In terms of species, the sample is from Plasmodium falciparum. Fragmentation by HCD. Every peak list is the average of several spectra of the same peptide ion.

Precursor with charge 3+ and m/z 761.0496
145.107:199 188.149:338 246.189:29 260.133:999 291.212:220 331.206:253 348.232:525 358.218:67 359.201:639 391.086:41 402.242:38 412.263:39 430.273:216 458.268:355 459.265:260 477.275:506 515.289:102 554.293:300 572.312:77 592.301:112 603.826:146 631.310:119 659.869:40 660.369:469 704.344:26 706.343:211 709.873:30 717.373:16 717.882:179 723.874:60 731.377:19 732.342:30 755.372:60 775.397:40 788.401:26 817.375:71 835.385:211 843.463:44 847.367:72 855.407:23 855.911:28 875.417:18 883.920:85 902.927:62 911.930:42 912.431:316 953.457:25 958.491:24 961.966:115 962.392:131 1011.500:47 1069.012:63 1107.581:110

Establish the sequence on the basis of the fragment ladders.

The neutral mass of the precursor (m/z 761.0496, 3+) is 2280.127 Da.

y ladder (C-terminus first), start = water + proton (19.018):
y1 291.212: +272.194 = K(+144.10)
y2 348.232: +57.020 = G
y3 477.275: +129.043 = E
y4 592.301: +115.026 = D
y5 706.343: +114.042 = N
y6 835.385: +129.042 = E
y7 1107.581: +272.196 = K(+144.10)
Step from the last y ion to MH+: 1173.55 = a gap, left open

b ions in order from the N-terminus, measured from a proton (1.007):
b1 260.133: +259.126 = D with the terminal +144.10
b2 359.201: +99.068 = V
b3 458.268: +99.067 = V
b4 515.289: +57.021 = G
b5 572.312: +57.023 = G
b(n) 732.342: +160.030 = a gap that could be C + G
b(n) 847.367: +115.025 = D
b(n) 962.392: +115.025 = D

The complement of y 1107.581 lies 212.17 from b 962.392: a gap that could be L/I + V

What the steps support is [iTRAQ4plex]-DVVGG(160.030 Da)DD(212.17 Da)K[iTRAQ4plex]ENDEGK[iTRAQ4plex]; they leave the rest open.

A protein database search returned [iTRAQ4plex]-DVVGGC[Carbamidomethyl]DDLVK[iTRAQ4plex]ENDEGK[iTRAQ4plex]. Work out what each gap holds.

The gap of 160.030 is C[Carbamidomethyl], calculated 160.031.
The gap of 212.17 is LV, calculated 212.152.
The whole peptide comes to 2280.127 Da, against 2280.127 measured.

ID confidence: 0.99
Peak labels:
- 145.107: whole tag
- 260.133: b1
- 291.212: y1
- 331.206: a2
- 348.232: y2
- 359.201: b2
- 391.086: C[Carbamidomethyl]DD internal
- 402.242: K[iTRAQ4plex]E internal
- 430.273: a3
- 458.268: b3
- 459.265: y3-18
- 477.275: y3
- 515.289: b4
- 554.293: y7(2+)
- 572.312: b5
- 592.301: y4
- 603.826: y8(2+)
- 631.310: K[iTRAQ4plex]END internal
- 660.369: y9(2+)
- 704.344: a6
- 706.343: y5
- 717.882: y10(2+)
- 723.874: b11(2+)
- 732.342: b6
- 755.372: precursor-17(3+)
- 775.397: y11(2+)
- 788.401: b12(2+)
- 817.375: y6-18
- 835.385: y6
- 847.367: b7
- 855.407: y12(2+)
- 855.911: y12(2+) iso1
- 883.920: y13(2+)
- 902.927: b14(2+)
- 912.431: y14(2+)
- 953.457: y15-17(2+)
- 961.966: y15(2+)
- 962.392: b8
- 1011.500: y16(2+)
- 1107.581: y7